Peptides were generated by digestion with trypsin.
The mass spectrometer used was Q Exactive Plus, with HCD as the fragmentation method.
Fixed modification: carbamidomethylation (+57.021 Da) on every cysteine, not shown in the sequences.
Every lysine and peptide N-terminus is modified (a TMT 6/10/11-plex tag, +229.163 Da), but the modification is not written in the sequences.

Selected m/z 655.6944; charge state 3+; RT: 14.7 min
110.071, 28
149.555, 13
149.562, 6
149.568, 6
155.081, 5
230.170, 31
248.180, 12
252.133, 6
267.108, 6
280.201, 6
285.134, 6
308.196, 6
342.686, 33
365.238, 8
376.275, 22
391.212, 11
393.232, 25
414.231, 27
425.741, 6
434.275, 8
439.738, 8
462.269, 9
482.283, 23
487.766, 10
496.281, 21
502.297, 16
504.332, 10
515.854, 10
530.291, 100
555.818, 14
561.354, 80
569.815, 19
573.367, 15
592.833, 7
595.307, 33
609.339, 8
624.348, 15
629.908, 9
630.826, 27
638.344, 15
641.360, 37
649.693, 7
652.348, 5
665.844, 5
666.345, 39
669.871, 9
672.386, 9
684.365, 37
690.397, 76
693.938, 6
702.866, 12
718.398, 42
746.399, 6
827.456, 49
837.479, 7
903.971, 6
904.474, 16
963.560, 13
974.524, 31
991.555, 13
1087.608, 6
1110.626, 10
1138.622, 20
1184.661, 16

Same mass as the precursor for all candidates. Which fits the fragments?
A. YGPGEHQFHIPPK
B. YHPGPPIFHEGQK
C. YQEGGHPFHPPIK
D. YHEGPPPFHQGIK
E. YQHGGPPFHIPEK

Candidate B.

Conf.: 99%
Ions assigned: Imm-H (110.07); internal PG (155.08); intact tag (230.17); internal PGP (252.13); internal HE (267.11); internal FH (285.13); internal PPI (308.20); b4^2 (342.69); a1 (365.24); y1 (376.28); b5^2 (391.21); b1 (393.23); y5^2 (414.23); b6^2 (439.74); internal PGPPI (462.27); y6^2 (487.77); b7^2 (496.28); a2 (502.30); y2 (504.33); b2 (530.29); y3 (561.35); b8^2 (569.82); y8^2 (592.83); b3-H2O (609.34); b9^2 (638.34); y9^2 (641.36); p-H2O^3 (649.69); y10^2 (669.87); y4-H2O (672.39); b4 (684.37); y4 (690.40); b10^2 (702.87); y11^2 (718.40); y5 (827.46); a7 (963.56); y6 (974.52); b7 (991.56); y7 (1087.61); a8 (1110.63); b8 (1138.62); y8 (1184.66)